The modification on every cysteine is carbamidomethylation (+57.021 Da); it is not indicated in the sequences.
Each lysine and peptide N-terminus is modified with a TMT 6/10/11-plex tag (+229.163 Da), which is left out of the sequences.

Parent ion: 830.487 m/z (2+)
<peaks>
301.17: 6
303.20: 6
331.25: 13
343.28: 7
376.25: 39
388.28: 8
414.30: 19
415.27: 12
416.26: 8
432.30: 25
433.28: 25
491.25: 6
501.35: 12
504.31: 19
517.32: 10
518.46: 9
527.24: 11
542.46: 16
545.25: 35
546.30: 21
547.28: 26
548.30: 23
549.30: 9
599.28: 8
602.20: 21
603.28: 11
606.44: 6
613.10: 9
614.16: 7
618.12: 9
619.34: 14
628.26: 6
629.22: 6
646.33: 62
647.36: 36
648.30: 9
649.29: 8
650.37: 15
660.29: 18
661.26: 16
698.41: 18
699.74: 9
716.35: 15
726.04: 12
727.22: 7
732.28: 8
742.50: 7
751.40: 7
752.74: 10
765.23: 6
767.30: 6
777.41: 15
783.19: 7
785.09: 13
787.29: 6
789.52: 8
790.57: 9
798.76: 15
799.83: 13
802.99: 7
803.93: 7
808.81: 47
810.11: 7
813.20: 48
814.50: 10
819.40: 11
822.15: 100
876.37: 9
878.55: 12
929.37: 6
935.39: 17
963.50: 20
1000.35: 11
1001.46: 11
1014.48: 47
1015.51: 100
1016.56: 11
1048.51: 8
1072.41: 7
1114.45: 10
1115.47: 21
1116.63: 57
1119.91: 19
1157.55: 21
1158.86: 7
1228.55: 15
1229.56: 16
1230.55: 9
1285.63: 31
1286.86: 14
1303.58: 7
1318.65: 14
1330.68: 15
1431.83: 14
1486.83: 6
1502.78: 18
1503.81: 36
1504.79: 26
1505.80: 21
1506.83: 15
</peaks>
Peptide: TTITPQEINGK, 99%
PTMs: only the fixed ones | Molecular formula: C67[13C]8H128N16[15N]2O23 | Intensity explained: 22% | Taxon: Homo sapiens | Observed mass: 1658.959 Da | Specificity: one end was not made by the enzyme
Ions assigned: y1 (376.25) | y2 (433.28) | y3 (547.28) | y4 (660.29) | y5 (789.52) | y7 (1014.48) | y8 (1115.47) | y9 (1228.55) | b1 (331.25) | b2 (432.30) | b3 (545.25) | b4 (646.33) | b7 (1000.35) | b3-18 (527.24) | b4-18 (628.26) | a1 (303.20) | a3 (517.32)

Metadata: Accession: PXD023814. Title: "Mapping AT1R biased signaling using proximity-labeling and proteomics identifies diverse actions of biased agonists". The biological source of the sample is Homo sapiens. Recorded for this sample: material: cells (streptavidin-enriched proximity-labeled proteins); genotype: doxycycline-inducible AT1R-APEX overexpression; extract: biotin-streptavidin enrichment; method: TMT multiplexed labeling, Orbitrap. The protease here was trypsin. Fragmentation was carried out by CID. Low-resolution MS/MS; allow 0.5 m/z on fragment masses.